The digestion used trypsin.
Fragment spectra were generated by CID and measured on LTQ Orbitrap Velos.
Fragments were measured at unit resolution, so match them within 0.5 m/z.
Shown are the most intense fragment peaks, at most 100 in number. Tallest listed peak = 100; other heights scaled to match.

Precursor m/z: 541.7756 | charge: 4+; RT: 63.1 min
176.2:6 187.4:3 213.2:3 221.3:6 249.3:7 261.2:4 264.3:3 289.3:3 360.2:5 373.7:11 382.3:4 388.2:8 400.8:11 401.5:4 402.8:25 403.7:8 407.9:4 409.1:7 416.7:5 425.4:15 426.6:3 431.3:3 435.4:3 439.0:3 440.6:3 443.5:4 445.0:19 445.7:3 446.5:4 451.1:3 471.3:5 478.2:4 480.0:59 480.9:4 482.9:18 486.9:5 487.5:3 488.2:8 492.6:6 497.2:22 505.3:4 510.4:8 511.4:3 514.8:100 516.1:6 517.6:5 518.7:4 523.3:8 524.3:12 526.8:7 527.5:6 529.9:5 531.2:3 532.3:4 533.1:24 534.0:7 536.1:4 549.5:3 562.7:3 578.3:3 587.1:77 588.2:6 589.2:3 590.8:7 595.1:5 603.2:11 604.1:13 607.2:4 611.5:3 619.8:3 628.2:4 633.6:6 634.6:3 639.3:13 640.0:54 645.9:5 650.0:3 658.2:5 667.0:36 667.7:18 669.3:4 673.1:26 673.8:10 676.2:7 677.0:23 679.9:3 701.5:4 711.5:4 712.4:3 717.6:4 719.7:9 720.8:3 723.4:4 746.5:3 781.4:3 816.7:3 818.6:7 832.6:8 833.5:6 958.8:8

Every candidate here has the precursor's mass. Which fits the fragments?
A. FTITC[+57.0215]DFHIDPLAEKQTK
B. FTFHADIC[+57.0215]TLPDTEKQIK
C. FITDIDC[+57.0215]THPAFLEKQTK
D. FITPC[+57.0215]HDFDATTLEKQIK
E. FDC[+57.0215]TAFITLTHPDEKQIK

FTFHADIC[+57.0215]TLPDTEKQIK, candidate B. Matching the b and y ions to the spectrum gives 9 for A, 23 for B, 13 for C, 7 for D and 8 for E.

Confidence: almost certain, 99%
Matched peaks:
388.2 y3+ +QIK
746.5 y6+ +TEK
373.7 y6++
480.0 y8++ +PD
587.1 y10++ +TL
667.0 y11++ +C[+57.0215]
445.0 y11+++
482.9 y12+++ +I
673.1 y17+++
249.3 b2+ +FT
533.1 b4+ +FH
832.6 b7+ +ADI
604.1 b5+ or b10++
534.0 b4+ isotope